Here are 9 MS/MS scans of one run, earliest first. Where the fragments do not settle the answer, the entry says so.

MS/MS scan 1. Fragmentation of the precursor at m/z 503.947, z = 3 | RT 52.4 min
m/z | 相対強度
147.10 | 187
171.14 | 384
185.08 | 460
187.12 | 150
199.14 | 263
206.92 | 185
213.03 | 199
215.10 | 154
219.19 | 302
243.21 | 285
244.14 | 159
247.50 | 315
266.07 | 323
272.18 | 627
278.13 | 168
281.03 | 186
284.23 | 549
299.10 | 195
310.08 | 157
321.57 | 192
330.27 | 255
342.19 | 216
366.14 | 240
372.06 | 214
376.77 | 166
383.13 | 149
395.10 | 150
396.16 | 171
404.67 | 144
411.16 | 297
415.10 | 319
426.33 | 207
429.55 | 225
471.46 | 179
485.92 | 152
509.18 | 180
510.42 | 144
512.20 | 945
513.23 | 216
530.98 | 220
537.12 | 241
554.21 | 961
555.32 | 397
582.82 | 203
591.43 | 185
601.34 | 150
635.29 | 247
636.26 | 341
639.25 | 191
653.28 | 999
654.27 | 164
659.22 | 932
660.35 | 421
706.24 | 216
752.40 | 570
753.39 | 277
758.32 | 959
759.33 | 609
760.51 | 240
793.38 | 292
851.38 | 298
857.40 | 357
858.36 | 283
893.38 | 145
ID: KN(deam)PNVVVVFPMHK
Est. probability: 70%
Next best: KNPN(deam)VVVVFPMHK (confidence 25%)
Same sequence; the site is what is uncertain.
Protein match: UDP-N-acetylglucosamine 2-epimerase (non-hydrolyzing) (HMPREF0389_01507, D6GTR8)
Neutral mass: 1508.819 Da
Labelled peaks (top candidate): 147.10: y1, 171.14: b3++, 266.07: y2-H2O, 284.23: y2, 330.27: y5++, 376.77: b7++, 415.10: y3, 426.33: b8++, 512.20: y4, 513.23: y4 iso1, 554.21: b5, 555.32: b5 iso1, 635.29: b6-H2O, 653.28: b6, 654.27: b6 iso1, 659.22: y5, 660.35: y5 iso1, 752.40: b7, 753.39: b7 iso1, 758.32: y6, 759.33: y6 iso1, 851.38: b8, 857.40: y7

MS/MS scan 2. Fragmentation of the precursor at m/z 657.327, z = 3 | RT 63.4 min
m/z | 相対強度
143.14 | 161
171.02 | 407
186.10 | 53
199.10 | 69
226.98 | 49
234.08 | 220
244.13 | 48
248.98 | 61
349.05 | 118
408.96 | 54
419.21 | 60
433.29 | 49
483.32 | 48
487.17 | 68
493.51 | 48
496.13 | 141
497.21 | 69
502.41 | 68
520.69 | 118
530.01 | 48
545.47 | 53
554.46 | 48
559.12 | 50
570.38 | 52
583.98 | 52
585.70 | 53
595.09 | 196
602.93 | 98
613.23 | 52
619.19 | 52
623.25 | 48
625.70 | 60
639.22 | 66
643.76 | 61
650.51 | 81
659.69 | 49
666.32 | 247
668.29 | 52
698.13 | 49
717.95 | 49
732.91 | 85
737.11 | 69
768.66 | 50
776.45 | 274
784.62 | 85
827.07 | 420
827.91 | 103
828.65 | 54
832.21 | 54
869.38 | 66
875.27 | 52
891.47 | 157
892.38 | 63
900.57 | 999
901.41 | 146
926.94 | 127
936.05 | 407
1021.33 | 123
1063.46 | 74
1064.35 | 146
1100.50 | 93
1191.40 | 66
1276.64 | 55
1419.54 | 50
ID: VAFTSERN(deam)GGNGIAVFDSK
Est. probability: 50%
Next best: VAFTSERNGGN(deam)GIAVFDSK (confidence 45%)
Same sequence; the site is what is uncertain.
Protein match: Beta propeller domain protein (HMPREF0389_01149, D6GSR2)
Neutral mass: 1968.959 Da
Labelled peaks (top candidate): 143.14: a2, 171.02: b2, 234.08: y2, 349.05: y3, 419.21: b4, 496.13: y4, 595.09: y5, 643.76: b13-H2O++, 666.32: y6, 668.29: y13++, 732.91: y14++, 776.45: y15++, 827.07: y16++, 891.47: y17-H2O++, 900.57: y17++, 926.94: y18-H2O++, 936.05: y18++, 1064.35: y11, 1191.40: b12

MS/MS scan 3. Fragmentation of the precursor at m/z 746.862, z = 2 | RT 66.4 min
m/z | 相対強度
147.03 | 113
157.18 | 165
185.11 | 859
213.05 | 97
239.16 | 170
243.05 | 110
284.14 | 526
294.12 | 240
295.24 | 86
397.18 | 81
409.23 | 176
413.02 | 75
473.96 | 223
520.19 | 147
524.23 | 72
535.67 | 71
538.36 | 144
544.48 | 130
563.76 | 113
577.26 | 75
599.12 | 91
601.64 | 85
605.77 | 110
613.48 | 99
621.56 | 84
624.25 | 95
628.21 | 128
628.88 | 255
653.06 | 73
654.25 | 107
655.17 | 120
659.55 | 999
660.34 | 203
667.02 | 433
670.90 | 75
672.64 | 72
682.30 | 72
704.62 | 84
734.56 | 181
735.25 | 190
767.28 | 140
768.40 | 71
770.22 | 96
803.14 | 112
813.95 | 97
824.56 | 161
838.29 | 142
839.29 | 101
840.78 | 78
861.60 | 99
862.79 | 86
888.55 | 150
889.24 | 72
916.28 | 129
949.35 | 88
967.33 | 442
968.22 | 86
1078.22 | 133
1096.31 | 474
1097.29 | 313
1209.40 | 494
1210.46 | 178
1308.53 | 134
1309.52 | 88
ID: IAVLEEANDEN(deam)FK
Est. probability: 98%
Next best: none close
PTMs: deamidation on N11
Theoretical neutral mass: 1491.7093 Da
Protein match: ABC transporter, substrate-binding protein, family 5 (HMPREF0389_00804, D6GQ29)
Neutral mass: 1491.709 Da
Labelled peaks: 147.03: y1, 157.18: a2, 185.11: b2, 284.14: b3, 294.12: y2, 397.18: b4, 409.23: y3, 520.19: y4-H2O, 653.06: y5, 655.17: b6 or y11++, 767.28: y6, 768.40: y6 iso1, 838.29: y7, 949.35: y8-H2O, 967.33: y8, 968.22: y8 iso1, 1096.31: y9, 1097.29: y9 iso1, 1209.40: y10, 1210.46: y10 iso1, 1308.53: y11, 1309.52: y11 iso1

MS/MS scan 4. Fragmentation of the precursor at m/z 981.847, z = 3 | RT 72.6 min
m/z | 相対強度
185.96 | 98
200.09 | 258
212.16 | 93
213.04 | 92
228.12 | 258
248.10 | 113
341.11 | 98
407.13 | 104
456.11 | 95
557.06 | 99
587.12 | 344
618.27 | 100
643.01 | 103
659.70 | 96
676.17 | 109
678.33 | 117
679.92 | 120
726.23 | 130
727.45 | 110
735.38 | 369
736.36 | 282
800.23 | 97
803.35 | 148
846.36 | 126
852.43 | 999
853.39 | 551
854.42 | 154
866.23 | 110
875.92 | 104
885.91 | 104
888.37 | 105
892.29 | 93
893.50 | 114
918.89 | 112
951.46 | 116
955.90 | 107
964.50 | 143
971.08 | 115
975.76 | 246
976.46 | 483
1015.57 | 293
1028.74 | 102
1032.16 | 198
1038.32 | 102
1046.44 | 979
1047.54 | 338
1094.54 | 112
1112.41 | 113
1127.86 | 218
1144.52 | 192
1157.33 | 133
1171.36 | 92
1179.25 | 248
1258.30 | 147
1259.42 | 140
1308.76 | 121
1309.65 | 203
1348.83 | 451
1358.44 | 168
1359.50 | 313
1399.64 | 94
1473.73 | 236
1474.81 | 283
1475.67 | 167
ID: NLVTGVLREETFNPNDKYPPAPIETK picked at isotope +1
Est. probability: 80%
Next best: none close
Neutral mass: 2942.519 Da (M+1 peak)
Labelled peaks: 200.09: a2, 228.12: b2, 248.10: y2, 587.12: y5, 735.38: y13++, 852.43: y8, 866.23: y15++, 964.50: b17++ or b9-H2O, 975.76: p-H2O+++, 1015.57: y9, 1046.44: b18++, 1094.54: b19++ or b10-NH3, 1258.30: y22++, 1308.76: y23++, 1358.44: y24++, 1359.50: b12, 1473.73: b13

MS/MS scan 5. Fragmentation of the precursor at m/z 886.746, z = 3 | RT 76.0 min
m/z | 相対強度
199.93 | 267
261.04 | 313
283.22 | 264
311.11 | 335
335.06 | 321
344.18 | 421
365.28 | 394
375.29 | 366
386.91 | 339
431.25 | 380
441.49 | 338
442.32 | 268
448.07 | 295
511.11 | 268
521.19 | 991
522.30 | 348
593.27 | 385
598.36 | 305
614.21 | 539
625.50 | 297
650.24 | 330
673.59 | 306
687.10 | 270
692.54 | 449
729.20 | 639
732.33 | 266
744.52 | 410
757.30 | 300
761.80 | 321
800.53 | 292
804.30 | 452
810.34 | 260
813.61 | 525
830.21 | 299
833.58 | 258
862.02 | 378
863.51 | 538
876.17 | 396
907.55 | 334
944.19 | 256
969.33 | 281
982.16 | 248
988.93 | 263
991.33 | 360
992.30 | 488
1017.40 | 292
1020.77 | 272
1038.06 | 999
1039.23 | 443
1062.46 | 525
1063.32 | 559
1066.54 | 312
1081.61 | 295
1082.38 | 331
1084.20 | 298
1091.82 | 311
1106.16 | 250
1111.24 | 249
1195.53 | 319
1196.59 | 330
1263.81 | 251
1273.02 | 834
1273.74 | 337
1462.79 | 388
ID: NGYLIEGM(ox)GC(cam)PGGC(cam)IAGAGTLAPYNK picked at isotope +1
Est. probability: 85%
Next best: NGYLIEGMGC(cam)P(ox)GGC(cam)IAGAGTLAPYNK picked at isotope +1 (confidence 5%)
Same sequence; the site is what is uncertain.
PTMs: oxidation on M8, carbamidomethylation on C10 and carbamidomethylation on C14
Theoretical neutral mass: 2656.2084 Da
Protein match: 4Fe-4S binding domain protein (HMPREF0389_01130, D6GSP3)
Neutral mass: 2657.216 Da (M+1 peak)
Labelled peaks (top candidate): 261.04: y2, 335.06: b3, 448.07: b4, 521.19: y4, 522.30: y4 iso1, 833.58: b16++, 863.51: y8, 991.33: y10, 1062.46: y11, 1111.24: b10

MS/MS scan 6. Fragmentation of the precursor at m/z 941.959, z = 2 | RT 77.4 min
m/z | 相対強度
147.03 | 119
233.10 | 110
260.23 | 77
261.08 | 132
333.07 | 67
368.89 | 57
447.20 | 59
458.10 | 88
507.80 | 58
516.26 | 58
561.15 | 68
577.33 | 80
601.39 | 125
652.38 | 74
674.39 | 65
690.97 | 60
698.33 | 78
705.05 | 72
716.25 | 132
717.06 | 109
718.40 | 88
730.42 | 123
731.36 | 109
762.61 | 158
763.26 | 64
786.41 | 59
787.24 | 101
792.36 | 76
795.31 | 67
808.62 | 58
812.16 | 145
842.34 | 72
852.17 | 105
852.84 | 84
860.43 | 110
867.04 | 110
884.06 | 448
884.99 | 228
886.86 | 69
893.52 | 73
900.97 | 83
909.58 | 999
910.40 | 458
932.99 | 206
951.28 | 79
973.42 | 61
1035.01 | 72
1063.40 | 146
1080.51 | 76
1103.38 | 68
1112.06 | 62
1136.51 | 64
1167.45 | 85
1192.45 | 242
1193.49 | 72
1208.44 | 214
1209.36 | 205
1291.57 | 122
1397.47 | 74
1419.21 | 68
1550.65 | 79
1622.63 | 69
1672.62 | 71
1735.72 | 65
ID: DTRLDDAFEM(ox)ANQVLK picked at isotope +1
Est. probability: 99%
Next best: none close
PTMs: oxidation on M10
Theoretical neutral mass: 1880.8938 Da
Protein match: Cell division protein FtsZ (ftsZ, D6GRV7)
Neutral mass: 1881.903 Da (M+1 peak)
Labelled peaks: 147.03: y1, 260.23: y2, 458.10: a4, 601.39: y5, 698.33: b6-H2O, 716.25: b6, 787.24: b7, 884.06: y15++, 1063.40: b9, 1192.45: b10-H2O, 1622.63: b14, 1735.72: b15

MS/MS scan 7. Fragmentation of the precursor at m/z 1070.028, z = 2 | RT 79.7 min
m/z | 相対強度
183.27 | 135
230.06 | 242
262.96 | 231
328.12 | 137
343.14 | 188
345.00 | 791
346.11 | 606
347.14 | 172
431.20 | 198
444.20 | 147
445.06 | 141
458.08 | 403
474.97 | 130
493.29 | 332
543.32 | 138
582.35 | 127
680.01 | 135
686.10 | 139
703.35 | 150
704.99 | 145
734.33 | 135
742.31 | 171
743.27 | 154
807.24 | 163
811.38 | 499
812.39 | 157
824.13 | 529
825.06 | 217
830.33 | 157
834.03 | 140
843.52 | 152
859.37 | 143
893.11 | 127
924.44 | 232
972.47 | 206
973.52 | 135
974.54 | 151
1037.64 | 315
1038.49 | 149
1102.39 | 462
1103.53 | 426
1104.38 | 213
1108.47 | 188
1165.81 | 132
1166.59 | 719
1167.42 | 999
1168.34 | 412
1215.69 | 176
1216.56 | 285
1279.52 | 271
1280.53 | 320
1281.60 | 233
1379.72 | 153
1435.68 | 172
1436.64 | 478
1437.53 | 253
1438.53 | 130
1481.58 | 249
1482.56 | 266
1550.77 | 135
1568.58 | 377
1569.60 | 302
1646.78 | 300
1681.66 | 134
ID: TQDILSN(deam)EEALITQSGYQK
Est. probability: 95%
Next best: none close
PTMs: deamidation on N7
Theoretical neutral mass: 2138.0379 Da
Protein match: Transcription elongation factor GreA (greA, D6GRE1)
Neutral mass: 2138.041 Da
Labelled peaks: 230.06: b2, 328.12: b3-NH3, 345.00: b3, 458.08: b4, 543.32: a5, 582.35: y5, 811.38: y7, 812.39: y7 iso1, 924.44: y8, 1037.64: y9, 1038.49: y9 iso1, 1102.39: b10, 1108.47: y10, 1481.58: y13, 1482.56: y13 iso1, 1568.58: y14, 1569.60: y14 iso1, 1681.66: y15

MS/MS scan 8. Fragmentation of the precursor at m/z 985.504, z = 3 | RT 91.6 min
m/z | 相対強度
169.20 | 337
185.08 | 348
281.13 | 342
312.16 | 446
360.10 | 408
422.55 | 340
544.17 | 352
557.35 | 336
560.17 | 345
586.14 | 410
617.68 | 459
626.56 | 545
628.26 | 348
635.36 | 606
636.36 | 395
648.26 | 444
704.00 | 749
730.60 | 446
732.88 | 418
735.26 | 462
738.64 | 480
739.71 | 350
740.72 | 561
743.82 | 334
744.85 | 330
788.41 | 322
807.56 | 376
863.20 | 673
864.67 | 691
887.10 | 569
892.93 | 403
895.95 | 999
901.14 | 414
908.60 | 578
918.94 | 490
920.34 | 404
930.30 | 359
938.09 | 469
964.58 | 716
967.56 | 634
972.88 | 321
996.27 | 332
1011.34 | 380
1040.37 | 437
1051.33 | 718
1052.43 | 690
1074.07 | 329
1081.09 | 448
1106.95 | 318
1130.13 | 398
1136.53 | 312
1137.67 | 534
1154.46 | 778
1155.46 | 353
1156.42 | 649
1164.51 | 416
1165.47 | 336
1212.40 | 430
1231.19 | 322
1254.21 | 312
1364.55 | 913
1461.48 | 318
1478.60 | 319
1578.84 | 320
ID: IRAYMPMFGSPLNPVDISGTASPIQYK picked at isotope +1
Est. probability: 85%
Next best: none close
PTMs: none
Theoretical neutral mass: 2952.4878 Da
Protein match: CoA binding domain protein (HMPREF0389_00226, D6GRM0)
Neutral mass: 2953.490 Da (M+1 peak)
Labelled peaks: 635.36: b5, 648.26: y5, 735.26: y6, 738.64: y14++, 788.41: b14++, 863.20: b7, 964.58: y9, 972.88: y19++, 1051.33: y10, 1154.46: b10, 1155.46: b10 iso1, 1164.51: y11, 1165.47: y11 iso1, 1364.55: b12, 1478.60: b13

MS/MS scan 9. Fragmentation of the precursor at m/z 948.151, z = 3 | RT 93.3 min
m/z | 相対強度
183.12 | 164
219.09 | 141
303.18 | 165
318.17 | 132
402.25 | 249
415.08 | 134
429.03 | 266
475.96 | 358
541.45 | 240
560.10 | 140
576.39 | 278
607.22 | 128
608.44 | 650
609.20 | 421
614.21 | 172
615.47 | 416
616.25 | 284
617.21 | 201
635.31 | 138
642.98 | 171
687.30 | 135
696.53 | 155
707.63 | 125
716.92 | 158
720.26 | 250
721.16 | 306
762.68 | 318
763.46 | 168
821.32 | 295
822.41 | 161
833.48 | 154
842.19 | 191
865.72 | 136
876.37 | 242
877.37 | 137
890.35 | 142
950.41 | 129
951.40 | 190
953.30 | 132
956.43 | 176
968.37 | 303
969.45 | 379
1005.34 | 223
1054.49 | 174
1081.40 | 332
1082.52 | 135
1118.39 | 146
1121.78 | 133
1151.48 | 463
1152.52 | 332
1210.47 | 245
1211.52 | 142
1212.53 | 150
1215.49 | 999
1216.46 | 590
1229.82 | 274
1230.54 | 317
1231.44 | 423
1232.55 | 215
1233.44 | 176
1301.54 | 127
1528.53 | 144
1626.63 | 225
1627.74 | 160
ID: HIQNNITFLESDDVPLELQDM(ox)ILK picked at isotope +1
Est. probability: 95%
Next best: none close
PTMs: oxidation on M21
Theoretical neutral mass: 2840.4266 Da
Protein match: non-specific serine/threonine protein kinase (HMPREF0389_00441, D6GS84)
Neutral mass: 2841.431 Da (M+1 peak)
Labelled peaks: 318.17: y5++, 541.45: b9++, 607.22: b5, 608.44: y10++, 635.31: y5, 720.26: b6, 821.32: b7, 822.41: b7 iso1, 876.37: y7, 877.37: y7 iso1, 950.41: b8-H2O, 951.40: b8-NH3, 968.37: b8, 1005.34: y8, 1081.40: b9, 1082.52: b9 iso1, 1118.39: y9 or y19++, 1210.47: b10, 1211.52: b10 iso1, 1215.49: y10, 1216.46: y10 iso1, 1626.63: b14, 1627.74: b14 iso1

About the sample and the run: Species of origin: Filifactor alocis. The sample: material: cells; medium: fastidious anaerobe agar; time: 3 days; extract: tryptic digest (PreOmics iST). Cleaved with trypsin. The peptide ions were fragmented by HCD; the mass spectrometer was Orbitrap Fusion. Expect fragment mass errors of up to 0.5 m/z.